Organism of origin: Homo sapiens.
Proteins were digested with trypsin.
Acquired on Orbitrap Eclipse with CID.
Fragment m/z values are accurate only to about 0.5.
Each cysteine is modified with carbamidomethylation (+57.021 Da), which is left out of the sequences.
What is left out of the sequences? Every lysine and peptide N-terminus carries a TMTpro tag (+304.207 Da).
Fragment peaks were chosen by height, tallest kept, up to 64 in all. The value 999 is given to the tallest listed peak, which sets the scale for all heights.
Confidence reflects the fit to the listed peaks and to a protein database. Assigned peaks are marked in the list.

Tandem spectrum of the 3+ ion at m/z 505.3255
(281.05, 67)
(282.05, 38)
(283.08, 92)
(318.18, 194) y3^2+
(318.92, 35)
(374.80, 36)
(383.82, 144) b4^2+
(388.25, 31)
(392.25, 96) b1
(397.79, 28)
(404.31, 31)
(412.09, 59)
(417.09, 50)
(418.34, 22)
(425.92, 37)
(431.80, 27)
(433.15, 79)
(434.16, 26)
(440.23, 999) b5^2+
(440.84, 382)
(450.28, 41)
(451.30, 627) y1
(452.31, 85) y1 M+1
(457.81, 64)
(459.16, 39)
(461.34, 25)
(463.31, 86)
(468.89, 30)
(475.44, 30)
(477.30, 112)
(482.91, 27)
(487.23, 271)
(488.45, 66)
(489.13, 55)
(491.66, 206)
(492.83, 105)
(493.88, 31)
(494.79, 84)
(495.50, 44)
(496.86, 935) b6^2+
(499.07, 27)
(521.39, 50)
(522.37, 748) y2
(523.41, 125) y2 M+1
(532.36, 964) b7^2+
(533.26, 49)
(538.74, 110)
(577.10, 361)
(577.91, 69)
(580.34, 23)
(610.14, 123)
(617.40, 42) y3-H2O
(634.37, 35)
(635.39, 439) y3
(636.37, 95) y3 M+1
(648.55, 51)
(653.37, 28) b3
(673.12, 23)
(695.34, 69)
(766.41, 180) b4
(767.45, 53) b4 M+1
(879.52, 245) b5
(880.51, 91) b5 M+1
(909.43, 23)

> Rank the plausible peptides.
SFNLIIAK
P(correct): 0.99

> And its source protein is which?
Carnitine O-palmitoyltransferase 2, mitochondrial (CPT2, P23786), residues 355 to 362.

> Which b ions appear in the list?
b1, b3, b4, b5, b6 and b7.

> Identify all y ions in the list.
y1, y2 and y3.

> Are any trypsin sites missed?
No missed sites.